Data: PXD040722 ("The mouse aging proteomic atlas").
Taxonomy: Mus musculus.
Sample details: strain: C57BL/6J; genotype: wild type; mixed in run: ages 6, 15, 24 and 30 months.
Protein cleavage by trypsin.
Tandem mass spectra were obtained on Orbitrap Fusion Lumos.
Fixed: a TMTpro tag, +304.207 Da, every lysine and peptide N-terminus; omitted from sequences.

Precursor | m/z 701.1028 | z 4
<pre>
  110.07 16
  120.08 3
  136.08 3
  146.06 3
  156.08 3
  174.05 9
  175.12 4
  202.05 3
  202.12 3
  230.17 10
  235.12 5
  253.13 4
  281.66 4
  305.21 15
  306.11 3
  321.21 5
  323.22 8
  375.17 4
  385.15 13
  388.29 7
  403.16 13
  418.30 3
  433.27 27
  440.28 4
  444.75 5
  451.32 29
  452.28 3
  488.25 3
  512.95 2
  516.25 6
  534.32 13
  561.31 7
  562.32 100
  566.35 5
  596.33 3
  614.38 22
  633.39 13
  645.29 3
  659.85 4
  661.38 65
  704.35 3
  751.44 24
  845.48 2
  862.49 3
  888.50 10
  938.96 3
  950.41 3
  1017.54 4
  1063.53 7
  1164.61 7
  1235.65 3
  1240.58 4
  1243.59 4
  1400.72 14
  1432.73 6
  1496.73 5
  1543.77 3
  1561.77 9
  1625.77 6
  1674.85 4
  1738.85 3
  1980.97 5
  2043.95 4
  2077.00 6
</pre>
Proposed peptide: QEVPSW(+31.99)LENM(+15.99)AFEHHYK
ID confidence: strong
Modified residues: dioxidation on W6 and oxidation on M10
Elemental formula: C114[13C]14H187N27[15N]4O37S
Theoretical neutral mass: 2800.3776 Da
Intensity explained: 75%
Bond coverage: 14 of 16
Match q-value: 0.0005
Observed mass: 2800.382 Da
Order not shown by the fragments: S5-W6, N9-M10
Explained peaks:
mz,ion
110.07,imm H
120.08,imm F
136.08,imm Y
305.21,cleaved tag
306.11,int. SW(+31.99)
385.15,int. PSW(+31.99)-H2O
403.16,int. PSW(+31.99)
433.27,b1+
444.75,y4++
451.32,y1+
516.25,int. PSW(+31.99)L
534.32,a2+
562.32,b2+
614.38,y2+
633.39,a3+
645.29,int. PSW(+31.99)LE
661.38,b3+
751.44,y3+
888.50,y4+
1017.54,y5+
1063.53,b6+
1164.61,y6+
1235.65,y7+
1432.73,y9-CH4SO+
1496.73,y9+
1561.77,y10-CH4SO+
1625.77,y10+
1674.85,y11-CH4SO+
1738.85,y11+
2043.95,y13+
2077.00,y14-CH4SO+